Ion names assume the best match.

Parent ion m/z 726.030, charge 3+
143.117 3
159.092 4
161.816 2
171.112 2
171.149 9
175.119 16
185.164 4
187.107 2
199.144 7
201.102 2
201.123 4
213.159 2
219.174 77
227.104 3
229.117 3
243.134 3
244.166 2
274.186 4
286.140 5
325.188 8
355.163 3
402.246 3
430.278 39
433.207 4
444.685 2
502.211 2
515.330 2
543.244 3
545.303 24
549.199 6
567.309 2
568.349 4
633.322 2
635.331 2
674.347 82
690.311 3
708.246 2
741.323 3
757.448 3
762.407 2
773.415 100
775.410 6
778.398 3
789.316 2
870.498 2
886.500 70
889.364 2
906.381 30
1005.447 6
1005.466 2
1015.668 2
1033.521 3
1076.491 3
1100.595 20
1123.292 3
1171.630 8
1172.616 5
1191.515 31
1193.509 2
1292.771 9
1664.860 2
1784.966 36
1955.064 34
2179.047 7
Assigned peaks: 175.119: y1 +R, 274.186: y2 +V, 430.278: y4 +GV, 545.303: y5 +D, 674.347: y6 +E, 773.415: y7 +V, 886.500: y8 +L, 1100.595: y10 +DV, 1171.630: y11 +A, 199.144: b2 +VV, 543.244: b5 +NDD, 690.311: b6 +F, 906.381: b8 +SE, 1005.447: b9 +V, 1076.491: b10 +A, 1191.515: b11 +D, 889.364: b8-NH3, 171.149: a2, 143.117: int. VA-CO, 171.112: int. VA, 185.164: int. VL-CO, 201.123: int. EV-CO, 213.159: int. VL, 229.117: int. EV, 286.140: int. VAD
Candidates:
* VVNDDFSEVADVLVEDGVVR 99%
Modifications: none | Theoretical neutral mass: 2175.0695 Da | Share of listed intensity explained: 64% | Source protein: Dihydropyrimidinase (DPYS, Q14117) | Order not fixed by the main ion series: N3-D5, S7-E8, G17-V18

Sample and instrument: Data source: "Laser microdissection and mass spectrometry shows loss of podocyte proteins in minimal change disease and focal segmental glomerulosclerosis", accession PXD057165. Taxon: Homo sapiens. Recorded for this sample: material: kidney glomeruli (laser-microdissected, FFPE biopsy); clinical group: membranous nephropathy. The proteins had been digested by trypsin. The mass spectrometer used for acquisition was Q Exactive.